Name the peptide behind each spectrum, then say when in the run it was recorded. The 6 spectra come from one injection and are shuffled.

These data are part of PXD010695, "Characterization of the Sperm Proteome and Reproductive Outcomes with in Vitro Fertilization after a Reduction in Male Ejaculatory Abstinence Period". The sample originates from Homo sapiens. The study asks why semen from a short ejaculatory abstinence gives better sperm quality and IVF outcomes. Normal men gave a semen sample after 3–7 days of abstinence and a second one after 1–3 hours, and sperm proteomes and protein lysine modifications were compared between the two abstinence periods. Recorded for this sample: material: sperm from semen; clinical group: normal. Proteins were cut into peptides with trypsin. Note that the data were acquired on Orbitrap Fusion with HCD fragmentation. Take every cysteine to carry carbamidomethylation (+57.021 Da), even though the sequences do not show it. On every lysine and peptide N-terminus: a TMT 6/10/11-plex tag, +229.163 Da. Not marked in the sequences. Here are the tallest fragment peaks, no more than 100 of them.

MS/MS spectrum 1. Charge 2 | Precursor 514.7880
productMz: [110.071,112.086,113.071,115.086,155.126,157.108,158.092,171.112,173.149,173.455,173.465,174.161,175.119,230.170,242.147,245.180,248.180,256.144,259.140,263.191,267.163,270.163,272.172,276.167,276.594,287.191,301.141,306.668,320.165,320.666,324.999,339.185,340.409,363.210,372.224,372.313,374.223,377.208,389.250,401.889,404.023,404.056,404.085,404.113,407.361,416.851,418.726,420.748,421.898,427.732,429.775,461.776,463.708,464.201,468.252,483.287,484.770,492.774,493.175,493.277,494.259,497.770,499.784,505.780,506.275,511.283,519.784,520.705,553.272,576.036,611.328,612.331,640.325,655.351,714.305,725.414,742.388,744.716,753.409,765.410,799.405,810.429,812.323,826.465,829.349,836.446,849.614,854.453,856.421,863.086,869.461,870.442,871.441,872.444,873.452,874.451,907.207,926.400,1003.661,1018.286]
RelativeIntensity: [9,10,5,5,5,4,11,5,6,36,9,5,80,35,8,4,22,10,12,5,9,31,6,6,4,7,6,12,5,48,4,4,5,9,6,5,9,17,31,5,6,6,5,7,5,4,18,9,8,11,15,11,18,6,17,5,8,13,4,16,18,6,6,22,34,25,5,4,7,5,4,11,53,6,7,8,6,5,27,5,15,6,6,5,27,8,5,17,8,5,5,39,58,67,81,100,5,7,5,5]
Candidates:
  GSHELTR (99%)
Fragment assignments: 175.119 y1; 276.167 y2; 389.250 y3; 655.351 y5; 742.388 y6; 287.191 b1; 374.223 b2; 511.283 b3; 640.325 b4; 320.666 b4(2+); 753.409 b5; 377.208 b5(2+); 854.453 b6; 427.732 b6(2+); 157.108 y1-H2O; 158.092 y1-NH3; 259.140 y2-NH3; 372.224 y3-NH3; 493.277 b3-H2O; 836.446 b6-H2O; 418.726 b6-H2O(2+); 483.287 a3; 612.331 a4; 725.414 a5; 826.465 a6; 505.780 parent-H2O(2+); 506.275 parent-NH3(2+); 110.071 immonium H; 112.086 immonium R-NH3; 230.170 cleaved tag
Retention time: 7.4 min

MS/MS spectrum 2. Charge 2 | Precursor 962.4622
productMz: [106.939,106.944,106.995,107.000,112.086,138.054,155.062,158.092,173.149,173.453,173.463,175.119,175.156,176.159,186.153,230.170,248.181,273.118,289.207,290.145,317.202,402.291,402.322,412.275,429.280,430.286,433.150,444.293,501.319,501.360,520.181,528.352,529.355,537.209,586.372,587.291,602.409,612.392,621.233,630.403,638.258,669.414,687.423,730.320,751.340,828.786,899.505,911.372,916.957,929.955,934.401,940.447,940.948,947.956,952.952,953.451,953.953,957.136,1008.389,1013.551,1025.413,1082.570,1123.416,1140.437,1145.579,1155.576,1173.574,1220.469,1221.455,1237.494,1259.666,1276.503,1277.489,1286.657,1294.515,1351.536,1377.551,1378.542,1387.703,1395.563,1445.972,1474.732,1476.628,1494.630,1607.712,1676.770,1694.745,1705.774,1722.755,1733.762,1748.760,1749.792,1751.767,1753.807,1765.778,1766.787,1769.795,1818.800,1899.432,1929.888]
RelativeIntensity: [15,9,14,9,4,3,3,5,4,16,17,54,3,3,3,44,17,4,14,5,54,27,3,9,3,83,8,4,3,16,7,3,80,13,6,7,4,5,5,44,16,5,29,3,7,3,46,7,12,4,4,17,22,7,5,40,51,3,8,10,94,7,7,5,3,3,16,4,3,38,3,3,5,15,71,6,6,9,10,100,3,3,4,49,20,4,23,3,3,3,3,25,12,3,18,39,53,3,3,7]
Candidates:
  SIVTGPDNCITSCDR (99%)
Fragment assignments: 175.119 y1; 290.145 y2; 537.209 y4; 638.258 y5; 751.340 y6; 911.372 y7; 1025.413 y8; 1140.437 y9; 1237.494 y10; 1294.515 y11; 1395.563 y12; 1494.630 y13; 1607.712 y14; 317.202 b1; 430.286 b2; 529.355 b3; 630.403 b4; 687.423 b5; 899.505 b7; 1013.551 b8; 1173.574 b9; 1286.657 b10; 1387.703 b11; 1474.732 b12; 1749.792 b14; 158.092 y1-NH3; 273.118 y2-NH3; 433.150 y3-NH3; 520.181 y4-NH3; 621.233 y5-NH3; 1008.389 y8-NH3; 1123.416 y9-NH3; 1220.469 y10-NH3; 1276.503 y11-H2O; 1277.489 y11-NH3; 1377.551 y12-H2O; 1378.542 y12-NH3; 1476.628 y13-H2O; 412.275 b2-H2O; 612.392 b4-H2O; 669.414 b5-H2O; 1155.576 b9-H2O; 289.207 a1; 402.291 a2; 501.360 a3; 602.409 a4; 1145.579 a9; 953.451 parent-H2O(2+); 953.953 parent-NH3(2+); 112.086 immonium R-NH3; 230.170 cleaved tag
Retention time: 19.5 min

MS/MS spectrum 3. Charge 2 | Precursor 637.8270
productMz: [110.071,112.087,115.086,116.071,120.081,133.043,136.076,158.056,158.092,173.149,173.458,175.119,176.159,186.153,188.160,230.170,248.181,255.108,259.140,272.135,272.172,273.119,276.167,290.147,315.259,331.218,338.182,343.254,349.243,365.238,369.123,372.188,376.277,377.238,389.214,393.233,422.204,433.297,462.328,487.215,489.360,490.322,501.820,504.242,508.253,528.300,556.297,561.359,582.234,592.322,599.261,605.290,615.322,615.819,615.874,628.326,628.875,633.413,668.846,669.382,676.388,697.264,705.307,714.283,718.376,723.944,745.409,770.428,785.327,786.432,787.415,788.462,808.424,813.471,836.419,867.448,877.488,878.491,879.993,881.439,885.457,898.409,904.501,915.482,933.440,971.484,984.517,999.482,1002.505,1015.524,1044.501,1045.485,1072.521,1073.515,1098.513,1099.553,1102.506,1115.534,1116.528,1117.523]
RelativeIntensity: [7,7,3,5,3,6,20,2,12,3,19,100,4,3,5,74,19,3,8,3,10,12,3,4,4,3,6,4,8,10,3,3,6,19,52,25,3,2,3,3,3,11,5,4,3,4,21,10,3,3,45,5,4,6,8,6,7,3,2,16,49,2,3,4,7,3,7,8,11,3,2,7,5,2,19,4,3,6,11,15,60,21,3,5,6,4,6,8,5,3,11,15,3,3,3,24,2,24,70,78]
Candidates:
  FIADCYTR (99%)
Fragment assignments: 175.119 y1; 276.167 y2; 599.261 y4; 714.283 y5; 785.327 y6; 898.409 y7; 377.238 b1; 490.322 b2; 561.359 b3; 676.388 b4; 836.419 b5; 999.482 b6; 158.092 y1-NH3; 259.140 y2-NH3; 422.204 y3-NH3; 582.234 y4-NH3; 697.264 y5-NH3; 349.243 a1; 462.328 a2; 808.424 a5; 971.484 a6; 112.087 immonium R-NH3; 120.081 immonium F; 133.043 immonium C(cam); 136.076 immonium Y; 230.170 cleaved tag
Retention time: 22.4 min

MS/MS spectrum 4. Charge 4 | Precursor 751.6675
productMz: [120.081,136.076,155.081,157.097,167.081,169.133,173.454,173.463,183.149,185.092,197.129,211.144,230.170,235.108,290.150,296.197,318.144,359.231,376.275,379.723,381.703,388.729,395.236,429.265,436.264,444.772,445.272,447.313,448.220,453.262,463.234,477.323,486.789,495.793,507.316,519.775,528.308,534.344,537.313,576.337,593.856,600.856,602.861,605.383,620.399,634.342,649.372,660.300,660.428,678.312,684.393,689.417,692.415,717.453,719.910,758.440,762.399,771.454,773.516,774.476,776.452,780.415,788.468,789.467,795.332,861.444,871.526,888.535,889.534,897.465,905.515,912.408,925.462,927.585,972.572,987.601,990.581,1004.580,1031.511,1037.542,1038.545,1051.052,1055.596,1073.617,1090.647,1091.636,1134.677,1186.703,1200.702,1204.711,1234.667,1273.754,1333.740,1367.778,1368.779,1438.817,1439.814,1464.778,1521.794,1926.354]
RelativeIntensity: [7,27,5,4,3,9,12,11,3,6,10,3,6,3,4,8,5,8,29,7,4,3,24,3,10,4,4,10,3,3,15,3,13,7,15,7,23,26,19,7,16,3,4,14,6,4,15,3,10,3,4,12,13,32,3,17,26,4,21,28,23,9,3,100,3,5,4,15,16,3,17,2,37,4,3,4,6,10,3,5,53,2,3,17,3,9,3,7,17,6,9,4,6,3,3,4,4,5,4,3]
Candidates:
  GAAFLSITTIYAETGSGFVVPSASAK (99%)
Fragment assignments: 376.275 y1; 447.313 y2; 534.344 y3; 605.383 y4; 692.415 y5; 789.467 y6; 395.236 y6(2+); 888.535 y7; 444.772 y7(2+); 987.601 y8; 1134.677 y9; 429.265 b3; 576.337 b4; 689.417 b5; 776.452 b6; 889.534 b7; 990.581 b8; 1091.636 b9; 1204.711 b10; 1367.778 b11; 1438.817 b12; 771.454 y6-H2O; 758.440 b6-H2O; 871.526 b7-H2O; 972.572 b8-H2O; 1073.617 b9-H2O; 1186.703 b10-H2O; 157.097 int PS-CO; 167.081 int PS-H2O; 169.133 int VP-CO; 185.092 int PS; 197.129 int VP; 235.108 int YA; 290.150 int AAF; 296.197 int VVP; 120.081 immonium F; 136.076 immonium Y; 230.170 cleaved tag; 1368.779 b11 isotope; 1439.814 b12 isotope
Retention time: 35.5 min

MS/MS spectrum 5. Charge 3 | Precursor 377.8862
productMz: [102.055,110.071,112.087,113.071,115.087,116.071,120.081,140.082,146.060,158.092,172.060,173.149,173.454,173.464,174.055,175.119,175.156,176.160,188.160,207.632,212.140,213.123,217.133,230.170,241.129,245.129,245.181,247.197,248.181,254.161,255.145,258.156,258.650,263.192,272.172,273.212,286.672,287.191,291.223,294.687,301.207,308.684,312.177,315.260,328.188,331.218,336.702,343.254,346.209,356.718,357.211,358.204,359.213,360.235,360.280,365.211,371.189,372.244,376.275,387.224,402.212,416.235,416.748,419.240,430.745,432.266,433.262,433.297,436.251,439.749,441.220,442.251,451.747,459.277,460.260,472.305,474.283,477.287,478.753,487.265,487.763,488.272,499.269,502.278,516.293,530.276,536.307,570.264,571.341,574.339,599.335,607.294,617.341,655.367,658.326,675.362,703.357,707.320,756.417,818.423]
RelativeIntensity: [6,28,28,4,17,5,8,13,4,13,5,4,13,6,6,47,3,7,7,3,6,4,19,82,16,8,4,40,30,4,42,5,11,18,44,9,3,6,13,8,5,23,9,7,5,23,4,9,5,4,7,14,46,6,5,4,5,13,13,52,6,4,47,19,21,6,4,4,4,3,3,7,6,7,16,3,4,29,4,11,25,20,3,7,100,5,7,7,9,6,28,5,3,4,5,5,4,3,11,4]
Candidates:
  ETRPFPR (99%)
Fragment assignments: 175.119 y1; 272.172 y2; 419.240 y3; 516.293 y4; 258.650 y4(2+); 336.702 y5(2+); 387.224 y6(2+); 359.213 b1; 460.260 b2; 308.684 b3(2+); 357.211 b4(2+); 430.745 b5(2+); 158.092 y1-NH3; 254.161 y2-H2O; 255.145 y2-NH3; 402.212 y3-NH3; 499.269 y4-NH3; 655.367 y5-NH3; 328.188 y5-NH3(2+); 756.417 y6-NH3; 442.251 b2-H2O; 599.335 b3-NH3; 331.218 a1; 432.266 a2; 217.133 int PF-CO; 245.129 int PF; 258.156 int TR; 502.278 int TRPF; 102.055 immonium E; 112.087 immonium R-NH3; 120.081 immonium F; 230.170 cleaved tag
Retention time: 12.2 min

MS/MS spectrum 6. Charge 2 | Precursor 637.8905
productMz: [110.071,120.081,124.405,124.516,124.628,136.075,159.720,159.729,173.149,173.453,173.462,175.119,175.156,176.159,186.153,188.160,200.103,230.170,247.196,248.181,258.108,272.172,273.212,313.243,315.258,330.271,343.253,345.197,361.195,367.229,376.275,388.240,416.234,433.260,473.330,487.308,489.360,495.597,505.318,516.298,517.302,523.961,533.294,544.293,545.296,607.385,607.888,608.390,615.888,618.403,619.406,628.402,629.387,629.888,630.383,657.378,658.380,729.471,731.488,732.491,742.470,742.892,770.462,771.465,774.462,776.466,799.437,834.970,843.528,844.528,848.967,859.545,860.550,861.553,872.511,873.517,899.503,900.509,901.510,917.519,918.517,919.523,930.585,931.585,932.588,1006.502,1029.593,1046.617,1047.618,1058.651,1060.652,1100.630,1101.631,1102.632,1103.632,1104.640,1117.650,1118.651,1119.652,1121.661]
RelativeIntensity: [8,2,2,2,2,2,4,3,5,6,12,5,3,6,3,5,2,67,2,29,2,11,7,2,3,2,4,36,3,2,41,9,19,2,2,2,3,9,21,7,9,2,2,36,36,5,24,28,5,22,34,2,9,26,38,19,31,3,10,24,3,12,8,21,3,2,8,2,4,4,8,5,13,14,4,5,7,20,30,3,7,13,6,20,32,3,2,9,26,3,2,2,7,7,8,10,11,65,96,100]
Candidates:
  DAQILEK (99%)
Fragment assignments: 376.275 y1; 505.318 y2; 618.403 y3; 731.488 y4; 859.545 y5; 930.585 y6; 345.197 b1; 416.234 b2; 544.293 b3; 657.378 b4; 770.462 b5; 899.503 b6; 487.308 y2-H2O; 388.240 a2; 516.298 a3; 629.387 a4; 742.470 a5; 230.170 cleaved tag
Retention time: 20.7 min